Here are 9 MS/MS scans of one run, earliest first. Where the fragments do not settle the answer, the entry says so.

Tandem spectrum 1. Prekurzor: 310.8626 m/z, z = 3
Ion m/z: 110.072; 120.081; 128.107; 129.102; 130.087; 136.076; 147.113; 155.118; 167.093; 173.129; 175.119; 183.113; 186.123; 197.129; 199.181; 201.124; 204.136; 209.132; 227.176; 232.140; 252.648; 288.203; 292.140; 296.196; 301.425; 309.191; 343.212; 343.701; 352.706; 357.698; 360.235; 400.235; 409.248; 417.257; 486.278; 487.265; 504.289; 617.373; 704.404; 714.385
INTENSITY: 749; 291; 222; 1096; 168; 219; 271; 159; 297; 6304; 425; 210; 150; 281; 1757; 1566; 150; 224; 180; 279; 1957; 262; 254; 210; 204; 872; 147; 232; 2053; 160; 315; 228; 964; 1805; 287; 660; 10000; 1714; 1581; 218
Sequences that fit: {"LLSISGK(cam)R": 0.75}
Precursor neutral mass: 929.566 Da
Peaks accounted for:
504.289,y4
173.129,int LS-CO
352.706,y6^2
252.648,y4^2
417.257,y3
199.181,a2
617.373,y5
704.404,y6
201.124,int LS
409.248,y7^2
309.191,y5^2
487.265,y4-NH3
175.119,y1
360.235,y2
486.278,y4-H2O
343.701,y6-H2O^2
209.132,y3^2
296.196,b3-H2O
183.113,int LS-H2O
227.176,b2
343.212,y2-NH3

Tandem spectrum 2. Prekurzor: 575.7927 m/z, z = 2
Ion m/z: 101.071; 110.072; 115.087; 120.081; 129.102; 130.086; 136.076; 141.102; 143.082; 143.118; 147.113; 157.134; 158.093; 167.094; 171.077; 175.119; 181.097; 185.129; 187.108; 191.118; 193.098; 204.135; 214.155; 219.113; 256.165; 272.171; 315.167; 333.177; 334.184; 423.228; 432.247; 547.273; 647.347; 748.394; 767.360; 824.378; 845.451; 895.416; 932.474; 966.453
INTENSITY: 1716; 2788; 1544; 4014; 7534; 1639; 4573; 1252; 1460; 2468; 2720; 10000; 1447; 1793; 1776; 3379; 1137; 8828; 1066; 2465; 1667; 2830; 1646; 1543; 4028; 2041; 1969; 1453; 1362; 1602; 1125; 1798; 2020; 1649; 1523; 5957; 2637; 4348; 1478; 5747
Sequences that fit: {"ALAAGGYDVE(cam)K": 0.75}
Precursor neutral mass: 1149.571 Da
Peaks accounted for:
157.134,a2
185.129,b2
129.102,y1-H2O
824.378,y7
966.453,y9
136.076,Imm-Y
895.416,y8
256.165,b3
147.113,y1
315.167,y2-H2O
547.273,y4
130.086,y1-NH3
115.087,int AA-CO
767.360,y6
143.082,int AA
333.177,y2
432.247,y3

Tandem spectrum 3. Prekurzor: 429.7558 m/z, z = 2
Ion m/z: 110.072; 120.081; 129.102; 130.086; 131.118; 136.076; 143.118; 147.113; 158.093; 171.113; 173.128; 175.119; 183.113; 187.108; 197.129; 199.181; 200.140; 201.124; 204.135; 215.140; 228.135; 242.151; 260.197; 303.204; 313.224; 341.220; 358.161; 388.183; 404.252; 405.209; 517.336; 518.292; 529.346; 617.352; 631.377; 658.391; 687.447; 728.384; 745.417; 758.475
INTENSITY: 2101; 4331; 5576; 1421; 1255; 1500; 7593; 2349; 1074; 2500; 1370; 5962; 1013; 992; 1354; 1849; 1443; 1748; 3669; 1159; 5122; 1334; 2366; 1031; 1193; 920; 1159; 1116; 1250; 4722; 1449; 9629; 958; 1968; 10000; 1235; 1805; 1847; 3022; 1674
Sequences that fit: {"GGILITER": 0.30, "NLLE(cam)KGK": 0.25, "NLLEK(cam)GK": 0.10}
Precursor neutral mass: 857.497 Da
Peaks accounted for, taking the likeliest candidate:
631.377,y5
518.292,y4
175.119,y1
228.135,b3
405.209,y3
200.140,a3
313.224,a4
388.183,y3-NH3
158.093,y1-NH3
341.220,b4

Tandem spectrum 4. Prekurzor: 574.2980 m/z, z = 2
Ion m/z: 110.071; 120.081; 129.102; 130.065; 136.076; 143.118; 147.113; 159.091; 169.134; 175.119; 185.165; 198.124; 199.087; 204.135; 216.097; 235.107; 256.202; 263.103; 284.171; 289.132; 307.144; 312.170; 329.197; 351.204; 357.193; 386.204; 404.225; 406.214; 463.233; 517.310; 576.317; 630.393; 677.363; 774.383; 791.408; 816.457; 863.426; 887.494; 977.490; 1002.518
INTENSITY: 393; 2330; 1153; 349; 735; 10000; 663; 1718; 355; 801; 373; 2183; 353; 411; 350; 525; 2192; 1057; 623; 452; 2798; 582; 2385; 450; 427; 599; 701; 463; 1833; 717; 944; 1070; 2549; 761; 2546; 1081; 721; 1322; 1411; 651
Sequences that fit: {"(cam)-LWNTLGVC(cam)K": 0.85}
Precursor error: -3.6 ppm; Cleavages seen: 8 of 8; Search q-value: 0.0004; Precursor neutral mass: 1146.581 Da
Peaks accounted for:
143.118,a1
307.144,y2
677.363,y6
791.408,y7
329.197,a2
463.233,y4
159.091,Imm-W
977.490,y8
129.102,y1-H2O
576.317,y5
774.383,y7-NH3
147.113,y1
386.204,int NTLG
406.214,y3
289.132,y2-H2O
357.193,b2
216.097,int NT

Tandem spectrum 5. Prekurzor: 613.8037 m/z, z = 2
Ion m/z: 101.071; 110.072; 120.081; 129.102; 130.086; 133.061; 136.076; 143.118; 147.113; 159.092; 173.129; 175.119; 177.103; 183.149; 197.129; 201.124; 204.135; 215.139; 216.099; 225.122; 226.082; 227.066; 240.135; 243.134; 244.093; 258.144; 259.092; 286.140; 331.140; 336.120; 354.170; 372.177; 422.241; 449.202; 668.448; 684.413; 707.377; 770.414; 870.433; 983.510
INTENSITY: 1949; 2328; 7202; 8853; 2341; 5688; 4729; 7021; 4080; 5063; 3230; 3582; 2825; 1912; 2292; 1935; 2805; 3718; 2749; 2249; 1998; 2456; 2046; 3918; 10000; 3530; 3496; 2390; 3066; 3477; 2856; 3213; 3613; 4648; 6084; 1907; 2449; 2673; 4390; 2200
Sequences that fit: {"DQIYD(cam)IFQK": 0.75}
Precursor neutral mass: 1225.593 Da
Peaks accounted for:
244.093,b2
129.102,y1-H2O
120.081,Imm-F
136.076,Imm-Y
449.202,int IYD(cam)
870.433,y6
147.113,y1
422.241,y3
258.144,y2-NH3
216.099,a2
227.066,b2-NH3
707.377,y5
130.086,y1-NH3
983.510,y7
226.082,b2-H2O
101.071,Imm-Q

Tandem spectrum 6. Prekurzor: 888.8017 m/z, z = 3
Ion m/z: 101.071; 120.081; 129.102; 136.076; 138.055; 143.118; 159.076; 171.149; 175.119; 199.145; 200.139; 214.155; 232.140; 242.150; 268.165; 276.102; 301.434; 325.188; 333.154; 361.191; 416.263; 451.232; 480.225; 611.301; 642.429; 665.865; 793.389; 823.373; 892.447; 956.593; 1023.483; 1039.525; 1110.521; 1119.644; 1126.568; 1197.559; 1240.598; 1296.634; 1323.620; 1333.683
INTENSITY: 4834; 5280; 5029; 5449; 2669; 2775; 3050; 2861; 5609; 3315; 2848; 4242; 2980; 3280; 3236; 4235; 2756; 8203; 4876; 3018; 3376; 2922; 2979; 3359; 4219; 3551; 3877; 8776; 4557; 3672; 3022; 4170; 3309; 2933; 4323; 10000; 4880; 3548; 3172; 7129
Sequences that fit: {"VVAQSTKGDETIEGEYNTVLLAIGR as its M+1 isotope": 0.90}
Cleavages seen: 8 of 24; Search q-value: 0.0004; Precursor neutral mass: 2663.383 Da (M+1 peak)
Peaks accounted for:
175.119,y1
136.076,Imm-Y
101.071,Imm-Q
642.429,y6
1039.525,y19^2
956.593,y9
416.263,y4
199.145,b2
242.150,int AIG
232.140,y2
1119.644,y10
171.149,a2

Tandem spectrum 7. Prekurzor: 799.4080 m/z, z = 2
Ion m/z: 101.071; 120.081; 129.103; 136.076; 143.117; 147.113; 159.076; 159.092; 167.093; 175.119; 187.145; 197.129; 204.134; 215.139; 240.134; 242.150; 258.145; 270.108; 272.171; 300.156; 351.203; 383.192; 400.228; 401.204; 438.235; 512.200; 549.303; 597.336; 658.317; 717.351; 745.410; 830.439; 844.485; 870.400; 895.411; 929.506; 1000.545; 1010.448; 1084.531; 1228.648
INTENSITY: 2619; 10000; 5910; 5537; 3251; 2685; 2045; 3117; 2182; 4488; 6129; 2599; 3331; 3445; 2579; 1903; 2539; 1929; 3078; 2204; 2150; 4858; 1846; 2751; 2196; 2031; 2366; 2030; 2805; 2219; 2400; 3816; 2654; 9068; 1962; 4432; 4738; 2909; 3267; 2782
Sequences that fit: no peptide assigned
Precursor neutral mass: 1596.801 Da

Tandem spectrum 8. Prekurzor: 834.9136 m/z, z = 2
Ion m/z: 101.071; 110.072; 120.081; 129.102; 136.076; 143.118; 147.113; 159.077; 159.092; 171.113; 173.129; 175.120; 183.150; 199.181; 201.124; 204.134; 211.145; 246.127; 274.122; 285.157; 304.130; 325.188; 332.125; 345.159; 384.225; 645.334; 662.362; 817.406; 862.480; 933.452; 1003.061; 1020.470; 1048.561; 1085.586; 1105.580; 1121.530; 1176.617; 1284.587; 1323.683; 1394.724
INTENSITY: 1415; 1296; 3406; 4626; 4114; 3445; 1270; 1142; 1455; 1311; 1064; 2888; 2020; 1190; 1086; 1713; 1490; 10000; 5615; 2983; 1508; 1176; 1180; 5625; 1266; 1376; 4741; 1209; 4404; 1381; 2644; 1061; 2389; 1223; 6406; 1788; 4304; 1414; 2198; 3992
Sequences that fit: {"GLLTYTSWED(cam)ALSR": 0.20, "GLLTYTSWE(cam)DALSR": 0.20}
The doubt is over which residue is modified.
Precursor neutral mass: 1667.813 Da
Peaks accounted for, taking the likeliest candidate:
136.076,Imm-Y
143.118,a2
175.120,y1
1121.530,y9
159.092,Imm-W
1284.587,y10
933.452,y7
171.113,b2
1020.470,y8

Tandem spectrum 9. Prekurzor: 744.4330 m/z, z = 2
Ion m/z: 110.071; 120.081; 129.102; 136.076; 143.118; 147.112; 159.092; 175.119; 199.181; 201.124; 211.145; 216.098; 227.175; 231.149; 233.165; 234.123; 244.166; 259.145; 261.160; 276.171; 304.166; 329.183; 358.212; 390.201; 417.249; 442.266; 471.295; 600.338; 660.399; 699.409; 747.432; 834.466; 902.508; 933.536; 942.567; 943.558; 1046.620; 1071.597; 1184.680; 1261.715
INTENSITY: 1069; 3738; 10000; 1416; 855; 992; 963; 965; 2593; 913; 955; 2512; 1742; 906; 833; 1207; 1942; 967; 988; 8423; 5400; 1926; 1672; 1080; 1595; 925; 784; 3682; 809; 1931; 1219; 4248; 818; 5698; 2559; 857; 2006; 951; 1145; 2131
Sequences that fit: {"(cam)-VFLEPLFLEVPK": 0.35}
Precursor neutral mass: 1486.851 Da
Peaks accounted for:
129.102,a1
276.171,a2
304.166,b2
120.081,Imm-F
600.338,int PLFLE
942.567,y8
244.166,y2
699.409,int PLFLEV
358.212,int PLF
417.249,b3
1184.680,y10
390.201,int FLE
147.112,y1
261.160,int FL
211.145,int PL
1071.597,y9
233.165,int FL-CO
471.295,int PLFL

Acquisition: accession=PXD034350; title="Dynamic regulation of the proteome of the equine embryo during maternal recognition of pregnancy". The material is from Equus caballus. The sample: material: embryo (conceptus). Protein cleavage by trypsin. Instrument used: Q Exactive HF. Fragmentation used: HCD.